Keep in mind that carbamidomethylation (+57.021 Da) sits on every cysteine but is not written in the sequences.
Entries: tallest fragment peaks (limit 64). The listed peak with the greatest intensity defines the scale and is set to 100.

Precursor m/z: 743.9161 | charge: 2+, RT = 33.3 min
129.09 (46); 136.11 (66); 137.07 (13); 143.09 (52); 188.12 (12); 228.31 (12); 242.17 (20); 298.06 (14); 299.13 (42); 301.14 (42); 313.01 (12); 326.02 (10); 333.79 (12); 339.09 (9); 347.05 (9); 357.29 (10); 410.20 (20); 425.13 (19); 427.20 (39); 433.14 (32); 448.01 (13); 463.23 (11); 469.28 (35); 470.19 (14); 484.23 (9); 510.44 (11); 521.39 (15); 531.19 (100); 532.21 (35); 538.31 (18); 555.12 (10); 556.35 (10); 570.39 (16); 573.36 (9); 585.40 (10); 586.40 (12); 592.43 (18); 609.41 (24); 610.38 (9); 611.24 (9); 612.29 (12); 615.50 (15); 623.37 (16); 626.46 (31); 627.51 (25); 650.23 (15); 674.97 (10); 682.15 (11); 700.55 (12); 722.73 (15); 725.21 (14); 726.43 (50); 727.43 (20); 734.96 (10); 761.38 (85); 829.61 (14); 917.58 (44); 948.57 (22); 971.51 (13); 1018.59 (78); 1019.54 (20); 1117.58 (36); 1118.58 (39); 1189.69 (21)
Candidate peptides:
- AGLKVTGVPTSEATR: 99%
Calculated monoisotopic mass: 1485.8151 Da | Intensity explained: 34% | Neutral mass: 1485.818 Da | Order not fixed by the main ion series: A1-G2, G7-V8, P9-R15
Ion assignments: 129.09 (b2); 242.17 (b3); 469.28 (b5); 470.19 (b5 isotope); 570.39 (b6); 609.41 (b7-18); 623.37 (y12^2+); 726.43 (b8); 727.43 (b8 isotope); 734.96 (precursor-18^2+); 761.38 (y7); 917.58 (y9); 1018.59 (y10); 1019.54 (y10 isotope); 1117.58 (y11)

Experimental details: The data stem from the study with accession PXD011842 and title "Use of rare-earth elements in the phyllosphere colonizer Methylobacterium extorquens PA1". Sample: Methylorubrum extorquens PA1. Sample conditions: strain: PA1; material: bacterial cells. The proteins were cleaved with trypsin. Recorded with HCD fragmentation (instrument: Orbitrap Fusion). MS2 resolution: low (0.5 m/z tolerance).